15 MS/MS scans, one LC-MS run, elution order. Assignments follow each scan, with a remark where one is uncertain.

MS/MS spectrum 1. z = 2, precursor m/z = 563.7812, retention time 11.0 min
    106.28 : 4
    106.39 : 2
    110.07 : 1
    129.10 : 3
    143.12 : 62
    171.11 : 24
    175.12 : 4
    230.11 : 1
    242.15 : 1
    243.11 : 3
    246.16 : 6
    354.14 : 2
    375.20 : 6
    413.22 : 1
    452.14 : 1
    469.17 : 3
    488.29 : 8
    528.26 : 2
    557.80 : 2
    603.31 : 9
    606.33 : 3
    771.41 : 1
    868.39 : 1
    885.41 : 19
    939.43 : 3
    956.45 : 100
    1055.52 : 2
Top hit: AVANGQ[-17.0265]DIEAR
Posterior probability: 50%
Other possibilities: AVAN[-17.0265]GQDIEAR [25%]
Peak assignments, taking the likeliest candidate: a2 (143.12) | b2 (171.11) | y1 (175.12) | b3 (242.15) | int ANG (243.11) | y2 (246.16) | int ANGQ[-17.0265] (354.14) | y3 (375.20) | b5 (413.22) | y4 (488.29) | y10++ (528.26) | y5 (603.31) | y8-NH3 (868.39) | y8 (885.41) | y9-NH3 (939.43) | y9 (956.45) | y10 (1055.52)

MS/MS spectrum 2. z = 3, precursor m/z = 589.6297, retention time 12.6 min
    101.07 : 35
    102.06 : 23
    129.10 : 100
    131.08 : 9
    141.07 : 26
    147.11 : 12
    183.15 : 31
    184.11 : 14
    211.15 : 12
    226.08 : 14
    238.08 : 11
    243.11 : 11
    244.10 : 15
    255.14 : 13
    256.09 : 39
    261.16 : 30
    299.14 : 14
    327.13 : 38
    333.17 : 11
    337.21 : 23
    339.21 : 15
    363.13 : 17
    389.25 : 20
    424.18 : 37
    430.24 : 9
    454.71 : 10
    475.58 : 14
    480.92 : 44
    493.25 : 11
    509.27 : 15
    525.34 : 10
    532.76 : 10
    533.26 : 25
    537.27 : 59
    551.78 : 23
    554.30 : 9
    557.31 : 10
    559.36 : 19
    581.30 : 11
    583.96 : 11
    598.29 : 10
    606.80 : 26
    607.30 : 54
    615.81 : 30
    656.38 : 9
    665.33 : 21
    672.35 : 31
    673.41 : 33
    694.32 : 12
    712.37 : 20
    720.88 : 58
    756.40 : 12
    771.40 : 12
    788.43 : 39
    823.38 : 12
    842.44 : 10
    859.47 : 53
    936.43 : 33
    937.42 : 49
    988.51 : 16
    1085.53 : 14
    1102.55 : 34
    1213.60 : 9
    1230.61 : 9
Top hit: GT[-18.0106]DAPIQNEADNGLKNK
Posterior probability: 70%
Other possibilities: GTD[-18.0106]APIQNEADNGLKNK [20%]
Peak assignments, taking the likeliest candidate: Imm-Q (101.07) | Imm-E (102.06) | y1-H2O (129.10) | y2++ (131.08) | b2 (141.07) | y1 (147.11) | int PI-CO (183.15) | int PI (211.15) | int NE-H2O (226.08) | b3-H2O (238.08) | int QN (243.11) | int NE (244.10) | b3 (256.09) | y2 (261.16) | a4 (299.14) | b4 (327.13) | y6++ (337.21) | int PIQ (339.21) | y3 (389.25) | b5 (424.18) | y8++ (430.24) | b6 (537.27) | y10++ (551.78) | y5 (559.36) | y11-H2O++ (606.80) | y11-NH3++ (607.30) | y11++ (615.81) | y6-NH3 (656.38) | b7 (665.33) | y12++ (672.35) | y6 (673.41) | y13-NH3++ (712.37) | y13++ (720.88) | y14++ (756.40) | y7-NH3 (771.40) | y7 (788.43) | y8-NH3 (842.44) | y8 (859.47) | y9 (988.51) | y10-NH3 (1085.53) | y10 (1102.55) | y11-NH3 (1213.60) | y11 (1230.61)

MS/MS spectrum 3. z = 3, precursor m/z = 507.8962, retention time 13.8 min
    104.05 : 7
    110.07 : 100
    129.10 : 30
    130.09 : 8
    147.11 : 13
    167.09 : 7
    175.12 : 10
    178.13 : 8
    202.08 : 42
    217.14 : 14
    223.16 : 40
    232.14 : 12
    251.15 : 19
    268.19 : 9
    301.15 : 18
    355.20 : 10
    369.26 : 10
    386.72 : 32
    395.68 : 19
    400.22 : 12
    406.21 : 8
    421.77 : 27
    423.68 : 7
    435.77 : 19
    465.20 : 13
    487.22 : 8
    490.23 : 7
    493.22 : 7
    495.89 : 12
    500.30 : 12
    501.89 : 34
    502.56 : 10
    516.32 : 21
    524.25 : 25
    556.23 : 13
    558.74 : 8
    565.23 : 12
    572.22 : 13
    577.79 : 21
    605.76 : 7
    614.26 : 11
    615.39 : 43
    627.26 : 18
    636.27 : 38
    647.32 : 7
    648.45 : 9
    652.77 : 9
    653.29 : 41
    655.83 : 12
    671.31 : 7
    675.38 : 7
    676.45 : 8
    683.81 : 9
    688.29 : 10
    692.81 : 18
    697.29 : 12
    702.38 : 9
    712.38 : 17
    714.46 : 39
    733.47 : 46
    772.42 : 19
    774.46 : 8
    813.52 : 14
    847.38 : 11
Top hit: HIAAPGETVSDMGAK and a calcium ion in place of two protons (+37.947 Da), position not fixed by the fragments
Posterior probability: 90%
Peak assignments: Imm-M (104.05) | Imm-H (110.07) | y1-H2O (129.10) | y1-NH3 (130.09) | y1 (147.11) | a2 (223.16) | b2 (251.15) | y4 (406.21) | y8++ (423.68) | precursor-H2O+++ (501.89) | y11-H2O++ (556.23) | b11++ (558.74) | y11++ (565.23) | y13-H2O++ (627.26) | y13++ (636.27) | b13++ (652.77) | y14-H2O++ (683.81) | b14++ (688.29) | y14++ (692.81)

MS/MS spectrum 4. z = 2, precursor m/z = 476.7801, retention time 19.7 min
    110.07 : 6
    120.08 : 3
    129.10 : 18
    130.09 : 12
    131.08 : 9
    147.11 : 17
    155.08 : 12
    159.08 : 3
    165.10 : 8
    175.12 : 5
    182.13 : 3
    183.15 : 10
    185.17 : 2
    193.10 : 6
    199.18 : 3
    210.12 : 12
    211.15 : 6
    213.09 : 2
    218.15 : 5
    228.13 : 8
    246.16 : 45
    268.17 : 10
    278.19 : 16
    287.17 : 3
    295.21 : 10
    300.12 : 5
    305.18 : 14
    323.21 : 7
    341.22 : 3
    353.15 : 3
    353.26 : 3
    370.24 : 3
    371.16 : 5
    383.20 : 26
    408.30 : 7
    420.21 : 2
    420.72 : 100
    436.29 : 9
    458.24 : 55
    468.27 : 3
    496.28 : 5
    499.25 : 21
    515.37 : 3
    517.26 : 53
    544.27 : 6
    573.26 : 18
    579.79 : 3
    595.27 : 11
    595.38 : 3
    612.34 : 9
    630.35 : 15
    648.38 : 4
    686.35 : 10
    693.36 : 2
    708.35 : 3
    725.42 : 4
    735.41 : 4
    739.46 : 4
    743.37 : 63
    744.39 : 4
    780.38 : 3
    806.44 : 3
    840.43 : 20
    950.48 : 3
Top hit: unassigned

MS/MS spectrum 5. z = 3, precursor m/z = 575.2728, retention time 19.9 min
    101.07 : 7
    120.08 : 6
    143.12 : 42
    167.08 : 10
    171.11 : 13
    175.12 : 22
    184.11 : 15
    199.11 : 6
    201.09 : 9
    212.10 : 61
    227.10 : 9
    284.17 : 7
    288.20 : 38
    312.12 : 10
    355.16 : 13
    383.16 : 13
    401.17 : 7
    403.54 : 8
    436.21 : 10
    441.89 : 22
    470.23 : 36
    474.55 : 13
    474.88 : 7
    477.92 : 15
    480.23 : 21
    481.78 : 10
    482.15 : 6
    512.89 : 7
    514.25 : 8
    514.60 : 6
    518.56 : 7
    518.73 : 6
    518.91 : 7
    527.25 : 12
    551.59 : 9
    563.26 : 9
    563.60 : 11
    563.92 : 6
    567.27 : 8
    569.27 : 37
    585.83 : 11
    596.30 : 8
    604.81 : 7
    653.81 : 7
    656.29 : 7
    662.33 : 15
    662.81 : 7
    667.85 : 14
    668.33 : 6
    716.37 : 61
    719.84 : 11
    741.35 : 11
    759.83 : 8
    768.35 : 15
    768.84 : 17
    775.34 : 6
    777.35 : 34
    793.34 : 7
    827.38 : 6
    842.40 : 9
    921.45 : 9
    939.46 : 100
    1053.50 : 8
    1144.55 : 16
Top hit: AVDDDEQAGIEIVRR and a calcium ion in place of two protons (+37.947 Da), position not fixed by the fragments
Posterior probability: 40%
Peak assignments: Imm-Q (101.07) | a2 (143.12) | b2 (171.11) | y1 (175.12) | b4-H2O (383.16) | b4 (401.17) | y12+++ (480.23) | y14+++ (551.59) | precursor-H2O+++ (569.27) | y10++ (585.83) | y11-NH3++ (653.81) | y11++ (662.33) | y12++ (719.84) | y13-H2O++ (768.35) | y13-NH3++ (768.84) | b14++ (775.34) | y13++ (777.35)

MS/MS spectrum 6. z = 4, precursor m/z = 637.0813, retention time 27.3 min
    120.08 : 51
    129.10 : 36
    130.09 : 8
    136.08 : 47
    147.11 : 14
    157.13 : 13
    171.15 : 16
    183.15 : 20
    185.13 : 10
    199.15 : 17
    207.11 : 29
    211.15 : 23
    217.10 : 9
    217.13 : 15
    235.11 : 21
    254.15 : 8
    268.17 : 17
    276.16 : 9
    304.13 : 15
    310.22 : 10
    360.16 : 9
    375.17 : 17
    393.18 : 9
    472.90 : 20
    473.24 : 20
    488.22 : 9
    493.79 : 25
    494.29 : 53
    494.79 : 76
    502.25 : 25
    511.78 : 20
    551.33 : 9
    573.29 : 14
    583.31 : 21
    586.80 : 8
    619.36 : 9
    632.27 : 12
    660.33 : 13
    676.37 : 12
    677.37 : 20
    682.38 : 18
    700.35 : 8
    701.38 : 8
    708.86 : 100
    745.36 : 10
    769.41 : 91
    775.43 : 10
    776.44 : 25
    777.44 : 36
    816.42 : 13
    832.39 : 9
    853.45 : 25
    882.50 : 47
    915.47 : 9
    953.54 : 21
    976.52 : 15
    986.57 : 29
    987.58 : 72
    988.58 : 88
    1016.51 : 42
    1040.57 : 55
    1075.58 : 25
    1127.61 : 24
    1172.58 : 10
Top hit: LASLKGN[-17.0265]GEYIPFDQIDKAPEEK
Posterior probability: 70%
Peak assignments: Imm-F (120.08) | y1-H2O (129.10) | y1-NH3 (130.09) | Imm-Y (136.08) | y1 (147.11) | a2 (157.13) | b2 (185.13) | b3-H2O (254.15) | y2 (276.16) | int PFD (360.16) | y12+++ (472.90) | int IPFD (473.24) | int PFDQ (488.22) | y4 (502.25) | y5 (573.29) | y10++ (586.80) | y11++ (660.33) | y12-NH3++ (700.35) | y6 (701.38) | y12++ (708.86) | y7 (816.42) | b9 (853.45) | b10 (1016.51) | y10 (1172.58)

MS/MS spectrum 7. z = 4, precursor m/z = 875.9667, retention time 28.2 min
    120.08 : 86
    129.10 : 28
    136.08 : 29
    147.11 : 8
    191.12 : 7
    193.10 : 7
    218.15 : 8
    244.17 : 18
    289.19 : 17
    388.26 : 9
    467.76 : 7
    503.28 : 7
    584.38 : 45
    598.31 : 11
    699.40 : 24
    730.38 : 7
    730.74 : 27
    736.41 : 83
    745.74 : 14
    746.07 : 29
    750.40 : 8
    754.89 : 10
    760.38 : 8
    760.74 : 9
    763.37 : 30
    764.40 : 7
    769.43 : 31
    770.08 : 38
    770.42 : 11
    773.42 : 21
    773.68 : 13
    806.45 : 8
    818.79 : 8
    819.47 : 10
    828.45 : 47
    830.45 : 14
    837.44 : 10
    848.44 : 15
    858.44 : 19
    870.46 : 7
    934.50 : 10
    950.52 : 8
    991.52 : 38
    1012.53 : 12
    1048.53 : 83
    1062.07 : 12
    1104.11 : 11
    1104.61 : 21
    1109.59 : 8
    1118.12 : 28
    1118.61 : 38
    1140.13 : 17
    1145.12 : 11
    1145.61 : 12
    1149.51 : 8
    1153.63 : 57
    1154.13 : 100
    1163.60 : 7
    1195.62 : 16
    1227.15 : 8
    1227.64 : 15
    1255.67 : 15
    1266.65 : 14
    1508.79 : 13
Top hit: LAVKNGVHDALKDHLIEN[-17.0265]NGIAFGYEDPVVAAK
Posterior probability: 35%
Other possibilities: LAVKNGVHDALKDHLIENN[-17.0265]GIAFGYEDPVVAAK [35%]
Peak assignments, taking the likeliest candidate: Imm-F (120.08) | y1-H2O (129.10) | Imm-Y (136.08) | y1 (147.11) | y2 (218.15) | y5++ (244.17) | y3 (289.19) | y4 (388.26) | b9++ (467.76) | b10++ (503.28) | y6 (584.38) | y11++ (598.31) | y7 (699.40) | b21+++ (745.74) | b21+++ isotope (746.07) | b22+++ (769.43) | b15++ (806.45) | b8 (819.47) | y8 (828.45) | b24+++ (837.44) | b9 (934.50) | y9 (991.52) | y10 (1048.53) | b21-NH3++ (1109.59) | b21++ (1118.12) | b22-NH3++ (1145.12) | b22++ (1153.63) | b22++ isotope (1154.13) | y11 (1195.62) | b23++ (1227.15) | b23++ isotope (1227.64) | b24++ (1255.67) | y12 (1266.65)

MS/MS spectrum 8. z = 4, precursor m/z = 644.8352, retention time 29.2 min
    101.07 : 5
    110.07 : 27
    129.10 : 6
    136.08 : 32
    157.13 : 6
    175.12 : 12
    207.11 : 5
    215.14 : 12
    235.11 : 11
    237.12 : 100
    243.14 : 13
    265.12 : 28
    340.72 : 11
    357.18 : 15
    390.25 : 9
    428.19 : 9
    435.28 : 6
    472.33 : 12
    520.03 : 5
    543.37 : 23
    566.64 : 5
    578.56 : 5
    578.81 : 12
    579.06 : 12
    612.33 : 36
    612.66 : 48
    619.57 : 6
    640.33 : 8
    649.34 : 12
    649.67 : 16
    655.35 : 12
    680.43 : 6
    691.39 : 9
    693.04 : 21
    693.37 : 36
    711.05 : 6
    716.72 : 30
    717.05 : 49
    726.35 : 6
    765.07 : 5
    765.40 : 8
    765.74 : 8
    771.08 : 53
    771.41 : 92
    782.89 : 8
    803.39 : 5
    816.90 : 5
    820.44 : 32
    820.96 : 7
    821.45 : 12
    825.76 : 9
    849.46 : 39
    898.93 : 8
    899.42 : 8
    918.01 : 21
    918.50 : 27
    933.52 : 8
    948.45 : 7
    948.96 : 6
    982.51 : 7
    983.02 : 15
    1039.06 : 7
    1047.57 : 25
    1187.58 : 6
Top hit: TYYALEHGFNSRLDEVHAAILR selected as M+1
Posterior probability: 99%
PTMs: none; Intensity explained: 75%; Bond coverage: 12 of 21; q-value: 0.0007
Peak assignments: Imm-H (110.07) | Imm-Y (136.08) | y1 (175.12) | int YA-CO (207.11) | int LE-CO (215.14) | int YA (235.11) | a2 (237.12) | int LE (243.14) | b2 (265.12) | y6++ (340.72) | y7++ (390.25) | b3 (428.19) | y4 (472.33) | y5 (543.37) | y15+++ (566.64) | y20++++ (578.56) | y20++++ isotope (578.81) | y20++++ 2nd isotope (579.06) | y16+++ (612.33) | y16+++ isotope (612.66) | precursor-NH3++++ (640.33) | y17+++ (655.35) | y6 (680.43) | y18+++ (693.04) | y18+++ isotope (693.37) | y19+++ (716.72) | y19+++ isotope (717.05) | y20+++ (771.08) | y20+++ isotope (771.41) | y14++ (820.96) | y14++ isotope (821.45) | y15++ (849.46) | b15++ (898.93) | y17++ (982.51) | y17++ isotope (983.02) | y18++ (1039.06)

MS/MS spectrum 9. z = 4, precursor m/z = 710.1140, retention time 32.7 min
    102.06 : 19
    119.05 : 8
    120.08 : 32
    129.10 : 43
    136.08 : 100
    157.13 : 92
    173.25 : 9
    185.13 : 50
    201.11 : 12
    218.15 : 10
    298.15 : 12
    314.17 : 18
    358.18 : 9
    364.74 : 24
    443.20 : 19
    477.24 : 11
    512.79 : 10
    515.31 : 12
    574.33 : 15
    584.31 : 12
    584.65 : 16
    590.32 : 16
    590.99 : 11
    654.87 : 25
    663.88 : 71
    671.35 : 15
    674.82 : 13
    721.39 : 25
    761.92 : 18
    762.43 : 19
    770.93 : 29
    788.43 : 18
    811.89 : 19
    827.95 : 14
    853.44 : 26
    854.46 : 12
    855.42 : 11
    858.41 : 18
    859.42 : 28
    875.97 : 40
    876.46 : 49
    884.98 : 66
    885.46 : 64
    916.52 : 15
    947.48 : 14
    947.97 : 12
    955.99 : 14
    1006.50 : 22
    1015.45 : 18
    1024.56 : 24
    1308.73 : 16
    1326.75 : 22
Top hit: not identified

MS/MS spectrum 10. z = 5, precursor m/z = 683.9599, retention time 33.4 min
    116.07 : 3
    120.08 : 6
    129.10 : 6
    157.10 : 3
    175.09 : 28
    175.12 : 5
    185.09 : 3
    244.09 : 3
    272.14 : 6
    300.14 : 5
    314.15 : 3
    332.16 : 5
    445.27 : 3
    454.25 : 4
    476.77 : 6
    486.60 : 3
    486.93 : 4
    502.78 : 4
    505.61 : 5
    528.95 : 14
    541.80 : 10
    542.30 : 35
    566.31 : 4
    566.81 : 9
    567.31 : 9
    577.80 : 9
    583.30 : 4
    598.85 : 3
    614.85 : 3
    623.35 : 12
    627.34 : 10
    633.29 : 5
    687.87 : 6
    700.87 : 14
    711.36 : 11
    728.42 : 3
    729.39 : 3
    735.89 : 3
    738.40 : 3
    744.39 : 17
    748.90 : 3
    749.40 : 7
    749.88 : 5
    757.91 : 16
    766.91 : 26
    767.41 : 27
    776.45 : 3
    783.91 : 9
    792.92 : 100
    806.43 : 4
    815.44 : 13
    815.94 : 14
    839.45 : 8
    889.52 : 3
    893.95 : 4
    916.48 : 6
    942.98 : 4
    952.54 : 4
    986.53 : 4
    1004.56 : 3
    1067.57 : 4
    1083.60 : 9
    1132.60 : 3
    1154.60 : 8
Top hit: AKHQTPLLDQLETGPW[+15.9949]PSFVSDIKQEAAHR
Posterior probability: 90%
PTMs: oxidation on W16; Intensity explained: 77%; Bond coverage: 22 of 29; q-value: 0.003
Peak assignments: Imm-F (120.08) | int PS-CO (157.10) | y1 (175.12) | int PS (185.09) | int DQ (244.09) | int PW[+15.9949]-CO (272.14) | int PW[+15.9949] (300.14) | int PSF-H2O (314.15) | int PSF (332.16) | b8++ (445.27) | y4 (454.25) | y8++ (476.77) | b9++ (502.78) | y14+++ (528.95) | b5 (566.31) | b10++ (566.81) | b10++ isotope (567.31) | y10++ (577.80) | y5 (583.30) | b11-NH3++ (614.85) | b11++ (623.35) | y11++ (627.34) | int PSFVSD (633.29) | b12++ (687.87) | y12++ (700.87) | y6 (711.36) | b13-H2O++ (729.39) | b13++ (738.40) | y13++ (744.39) | b14-H2O++ (757.91) | b14++ (766.91) | b14++ isotope (767.41) | b7 (776.45) | y14-H2O++ (783.91) | y14++ (792.92) | b15-H2O++ (806.43) | b15++ (815.44) | b15++ isotope (815.94) | y7 (839.45) | b8 (889.52) | y15++ (893.95) | b16++ (916.48) | y8 (952.54) | b9 (1004.56) | y9 (1067.57) | b10 (1132.60) | y10 (1154.60)

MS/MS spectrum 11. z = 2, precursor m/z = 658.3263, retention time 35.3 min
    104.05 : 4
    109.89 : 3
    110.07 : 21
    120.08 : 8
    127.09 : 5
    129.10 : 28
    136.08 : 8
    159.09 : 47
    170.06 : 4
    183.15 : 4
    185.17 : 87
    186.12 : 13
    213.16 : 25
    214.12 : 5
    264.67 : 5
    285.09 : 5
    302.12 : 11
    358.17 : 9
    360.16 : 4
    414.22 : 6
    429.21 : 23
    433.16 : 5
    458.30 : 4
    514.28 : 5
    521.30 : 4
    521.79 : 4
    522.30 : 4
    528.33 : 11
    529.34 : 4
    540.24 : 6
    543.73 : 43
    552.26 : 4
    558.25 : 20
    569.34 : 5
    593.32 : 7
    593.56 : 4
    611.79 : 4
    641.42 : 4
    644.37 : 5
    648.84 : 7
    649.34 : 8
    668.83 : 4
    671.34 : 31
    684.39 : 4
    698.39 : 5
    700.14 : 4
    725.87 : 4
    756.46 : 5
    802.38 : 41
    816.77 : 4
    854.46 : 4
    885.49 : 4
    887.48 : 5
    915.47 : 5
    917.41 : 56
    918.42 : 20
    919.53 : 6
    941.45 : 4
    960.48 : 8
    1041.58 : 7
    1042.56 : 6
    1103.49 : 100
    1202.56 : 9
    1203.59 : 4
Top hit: LVWDMLEAGN[-17.0265]GK
Posterior probability: 70%
Peak assignments: Imm-M (104.05) | y1-H2O (129.10) | Imm-W (159.09) | a2 (185.17) | y2-H2O (186.12) | b2 (213.16) | int WD (302.12) | y4 (358.17) | int DML (360.16) | y5 (429.21) | int WDM (433.16) | b4 (514.28) | y6-H2O (540.24) | y10-NH3++ (543.73) | y6 (558.25) | y7 (671.34) | y8 (802.38) | y9 (917.41) | y10 (1103.49) | y11 (1202.56)

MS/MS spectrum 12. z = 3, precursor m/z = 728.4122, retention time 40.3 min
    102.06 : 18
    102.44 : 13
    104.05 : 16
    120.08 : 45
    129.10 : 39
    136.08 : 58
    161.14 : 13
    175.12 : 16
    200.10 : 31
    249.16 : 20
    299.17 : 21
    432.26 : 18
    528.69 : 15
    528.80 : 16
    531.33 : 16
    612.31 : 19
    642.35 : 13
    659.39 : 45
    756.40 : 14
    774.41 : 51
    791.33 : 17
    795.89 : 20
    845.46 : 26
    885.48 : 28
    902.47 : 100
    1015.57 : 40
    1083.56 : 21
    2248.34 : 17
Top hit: GAAVLTGVGISEILGAN[+0.9840]GAVTGVR
Posterior probability: 90%
PTMs: deamidation on N17; Intensity explained: 52%; Bond coverage: 10 of 23; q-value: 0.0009
Peak assignments: Imm-E (102.06) | y1 (175.12) | b3 (200.10) | b4 (299.17) | y4 (432.26) | y5 (531.33) | y7 (659.39) | y8-H2O (756.40) | y8 (774.41) | y9 (845.46) | y10 (902.47) | y11 (1015.57)

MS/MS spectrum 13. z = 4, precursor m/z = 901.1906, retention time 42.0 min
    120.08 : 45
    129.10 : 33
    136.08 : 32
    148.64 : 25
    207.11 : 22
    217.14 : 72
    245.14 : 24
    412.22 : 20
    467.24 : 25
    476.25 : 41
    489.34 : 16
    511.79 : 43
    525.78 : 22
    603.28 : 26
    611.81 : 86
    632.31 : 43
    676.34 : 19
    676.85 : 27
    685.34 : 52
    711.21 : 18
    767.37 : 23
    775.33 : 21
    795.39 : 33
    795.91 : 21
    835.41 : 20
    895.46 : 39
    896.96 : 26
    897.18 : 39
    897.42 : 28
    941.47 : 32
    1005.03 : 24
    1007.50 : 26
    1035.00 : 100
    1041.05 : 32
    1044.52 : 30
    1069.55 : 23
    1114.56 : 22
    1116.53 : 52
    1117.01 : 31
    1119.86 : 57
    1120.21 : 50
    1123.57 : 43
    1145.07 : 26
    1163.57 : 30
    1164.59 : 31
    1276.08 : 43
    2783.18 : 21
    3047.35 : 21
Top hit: no confident match

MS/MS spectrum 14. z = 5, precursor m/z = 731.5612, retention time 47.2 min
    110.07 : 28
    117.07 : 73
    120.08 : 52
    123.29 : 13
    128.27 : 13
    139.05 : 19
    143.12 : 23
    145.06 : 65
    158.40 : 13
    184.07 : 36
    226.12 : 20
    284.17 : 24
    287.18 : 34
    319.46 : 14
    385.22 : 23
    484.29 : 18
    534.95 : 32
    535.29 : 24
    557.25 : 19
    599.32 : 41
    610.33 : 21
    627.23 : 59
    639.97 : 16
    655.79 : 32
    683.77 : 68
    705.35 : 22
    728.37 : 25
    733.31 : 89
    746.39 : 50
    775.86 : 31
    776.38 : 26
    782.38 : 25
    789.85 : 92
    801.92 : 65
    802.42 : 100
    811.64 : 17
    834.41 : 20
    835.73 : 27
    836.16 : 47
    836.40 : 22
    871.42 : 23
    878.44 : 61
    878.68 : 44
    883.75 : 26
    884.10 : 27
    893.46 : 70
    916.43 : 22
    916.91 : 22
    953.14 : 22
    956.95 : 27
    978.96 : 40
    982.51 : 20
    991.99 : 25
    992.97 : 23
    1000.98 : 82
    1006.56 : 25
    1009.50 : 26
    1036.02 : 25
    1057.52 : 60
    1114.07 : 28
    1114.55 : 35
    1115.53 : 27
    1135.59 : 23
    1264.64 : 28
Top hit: GSGLTNMHGSTGDIVLLGTTTPQLEEIFFDVTHK plus a calcium ion in place of two protons (+37.947 Da), site not determined
Posterior probability: 40%
Peak assignments: Imm-H (110.07) | a2 (117.07) | Imm-F (120.08) | b2 (145.06) | b3-H2O (184.07) | int PQ (226.12) | y2 (284.17) | y3 (385.22) | y4 (484.29) | y13+++ (534.95) | y5 (599.32) | b13++ (627.23) | b14++ (683.77) | y6-H2O (728.37) | b15++ (733.31) | y6 (746.39) | b16++ (789.85) | y13++ (801.92) | y13++ isotope (802.42) | y7 (893.46) | b19-H2O++ (916.43) | b19-NH3++ (916.91) | y8 (1006.56) | y9 (1135.59) | y10 (1264.64)

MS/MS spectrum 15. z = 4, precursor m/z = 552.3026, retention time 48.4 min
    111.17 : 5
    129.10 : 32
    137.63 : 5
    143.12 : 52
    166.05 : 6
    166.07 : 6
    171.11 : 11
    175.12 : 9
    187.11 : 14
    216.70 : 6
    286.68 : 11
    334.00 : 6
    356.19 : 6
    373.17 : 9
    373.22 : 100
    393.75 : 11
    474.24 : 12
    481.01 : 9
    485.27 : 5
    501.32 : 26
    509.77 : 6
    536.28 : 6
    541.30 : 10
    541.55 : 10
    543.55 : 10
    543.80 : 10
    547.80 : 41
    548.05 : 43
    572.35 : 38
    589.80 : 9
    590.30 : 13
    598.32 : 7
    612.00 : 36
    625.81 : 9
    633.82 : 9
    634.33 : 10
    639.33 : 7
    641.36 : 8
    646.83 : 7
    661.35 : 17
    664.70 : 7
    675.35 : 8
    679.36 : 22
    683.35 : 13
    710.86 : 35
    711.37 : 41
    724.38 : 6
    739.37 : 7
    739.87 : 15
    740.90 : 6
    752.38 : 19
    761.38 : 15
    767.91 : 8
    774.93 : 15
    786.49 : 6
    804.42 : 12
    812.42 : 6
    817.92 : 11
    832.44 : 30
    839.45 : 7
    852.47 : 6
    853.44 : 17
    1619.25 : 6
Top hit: GIDKAVASVVAELETLAKPTR with a calcium ion in place of two protons (+37.947 Da); the site is not settled
Posterior probability: 90%
Peak assignments: a2 (143.12) | b2 (171.11) | y1 (175.12) | y3++ (187.11) | y5++ (286.68) | y3-NH3 (356.19) | y3 (373.22) | y7++ (393.75) | b5 (485.27) | y4 (501.32) | precursor-H2O++++ (547.80) | precursor-NH3++++ (548.05) | y5 (572.35) | b12++ (589.80) | b12++ isotope (590.30) | y17+++ (598.32) | b18+++ (612.00) | y11++ (633.82) | y11++ isotope (634.33) | y19+++ (679.36) | y12++ (683.35) | b14++ (710.86) | b14++ isotope (711.37) | y13-NH3++ (724.38) | b15-H2O++ (752.38) | b15++ (761.38) | y14-NH3++ (767.91) | y7 (786.49) | b16++ (817.92) | y16-H2O++ (852.47) | b17++ (853.44)

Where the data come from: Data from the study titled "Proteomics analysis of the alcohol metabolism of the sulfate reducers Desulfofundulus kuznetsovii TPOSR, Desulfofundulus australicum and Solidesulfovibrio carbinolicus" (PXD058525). Sample conditions: material: cells; genotype: wild type; treatment: electron donor: ethanol; dose: 20 mM; medium: sulfate basal medium with cobalt and vitamin B12; time: mid-exponential phase. The peptides come from proteins digested with trypsin. Fragment spectra were generated by HCD and measured on Orbitrap Exploris 480.